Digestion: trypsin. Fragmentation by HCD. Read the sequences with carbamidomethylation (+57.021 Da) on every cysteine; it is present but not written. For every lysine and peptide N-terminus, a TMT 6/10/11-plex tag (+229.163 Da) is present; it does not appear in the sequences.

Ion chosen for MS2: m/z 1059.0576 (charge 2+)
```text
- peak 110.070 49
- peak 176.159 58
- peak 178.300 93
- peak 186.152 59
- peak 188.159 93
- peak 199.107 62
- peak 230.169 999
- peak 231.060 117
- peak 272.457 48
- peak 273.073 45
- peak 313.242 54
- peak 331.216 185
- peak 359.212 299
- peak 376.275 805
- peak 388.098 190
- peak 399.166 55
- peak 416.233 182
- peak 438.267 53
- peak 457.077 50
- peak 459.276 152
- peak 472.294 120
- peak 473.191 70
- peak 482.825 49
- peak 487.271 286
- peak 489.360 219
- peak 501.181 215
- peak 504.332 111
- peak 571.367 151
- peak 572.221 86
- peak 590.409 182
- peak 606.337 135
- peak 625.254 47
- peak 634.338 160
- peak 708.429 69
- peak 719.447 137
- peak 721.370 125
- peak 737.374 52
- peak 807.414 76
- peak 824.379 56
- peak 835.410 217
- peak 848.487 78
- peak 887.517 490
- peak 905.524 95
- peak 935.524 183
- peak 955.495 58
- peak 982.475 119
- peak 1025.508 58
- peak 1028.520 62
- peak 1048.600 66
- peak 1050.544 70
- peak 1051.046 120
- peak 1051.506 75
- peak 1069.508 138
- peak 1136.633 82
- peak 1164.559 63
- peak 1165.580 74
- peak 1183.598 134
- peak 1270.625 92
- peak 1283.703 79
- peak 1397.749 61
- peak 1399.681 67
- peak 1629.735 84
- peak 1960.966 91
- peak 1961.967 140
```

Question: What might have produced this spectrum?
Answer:
- EGAFSNFSISEETIK: 99%

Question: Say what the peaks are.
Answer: whole tag = 230.17; a1 = 331.22; b1 = 359.21; y1 = 376.28; b2 = 416.23; a3 = 459.28; b3 = 487.27; y2 = 489.36; y3 = 590.41; b4 = 634.34; y4 = 719.45; b5 = 721.37; y12-NH3++ = 807.41; b6 = 835.41; y5 = 848.49; y6 = 935.52; b7 = 982.48; y7 = 1048.60; precursor-NH3++ = 1050.54; precursor-NH3++ 13C = 1051.05; b8-H2O = 1051.51; b8 = 1069.51; b9-NH3 = 1165.58

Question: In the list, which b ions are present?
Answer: b1, b2, b3, b4, b5, b6, b7 and b8.

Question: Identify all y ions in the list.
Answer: y1, y2, y3, y4, y5, y6 and y7.

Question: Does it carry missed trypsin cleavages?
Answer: Missed cleavages: none.